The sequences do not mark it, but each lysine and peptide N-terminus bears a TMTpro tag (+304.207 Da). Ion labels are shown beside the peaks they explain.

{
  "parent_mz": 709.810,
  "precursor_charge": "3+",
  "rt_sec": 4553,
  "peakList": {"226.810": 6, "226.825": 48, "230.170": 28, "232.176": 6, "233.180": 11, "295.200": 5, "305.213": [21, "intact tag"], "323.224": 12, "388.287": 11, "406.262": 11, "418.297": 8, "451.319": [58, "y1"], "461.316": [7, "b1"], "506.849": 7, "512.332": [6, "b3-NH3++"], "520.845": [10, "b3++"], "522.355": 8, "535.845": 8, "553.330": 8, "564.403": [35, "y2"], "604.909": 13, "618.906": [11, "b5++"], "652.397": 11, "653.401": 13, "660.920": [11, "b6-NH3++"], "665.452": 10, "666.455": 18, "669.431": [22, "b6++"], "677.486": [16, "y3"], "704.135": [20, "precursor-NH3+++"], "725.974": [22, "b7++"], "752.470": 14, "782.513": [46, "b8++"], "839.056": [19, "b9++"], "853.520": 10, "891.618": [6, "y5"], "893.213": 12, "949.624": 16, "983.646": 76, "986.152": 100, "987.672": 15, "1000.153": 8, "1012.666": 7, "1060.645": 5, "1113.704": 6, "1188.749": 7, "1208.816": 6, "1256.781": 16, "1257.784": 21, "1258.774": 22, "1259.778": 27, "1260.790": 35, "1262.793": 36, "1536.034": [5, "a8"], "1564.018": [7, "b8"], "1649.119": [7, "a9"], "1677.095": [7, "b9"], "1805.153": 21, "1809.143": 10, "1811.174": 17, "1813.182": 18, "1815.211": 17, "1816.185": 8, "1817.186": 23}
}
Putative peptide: RKFPVTILLK
Certainty: high, 99%
Share of listed intensity explained: 30%; Backbone bonds with an ion: 7 of 9; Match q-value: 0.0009; From protein: DNA-directed RNA polymerase subunit beta (rpoB, Q6MJ09); Position in protein: 220-229; Neutral mass: 2126.408 Da; Stretches of unproven order: K2-F3, P4-V5

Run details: Derived from Bdellovibrio bacteriovorus HD100. Sample details: strain: HD100 and K-12 MG1655; material: cell pellet; genotype: wild type; medium: Ca/HEPES buffer. Digestion was done with trypsin. Data acquired on Orbitrap Fusion Lumos.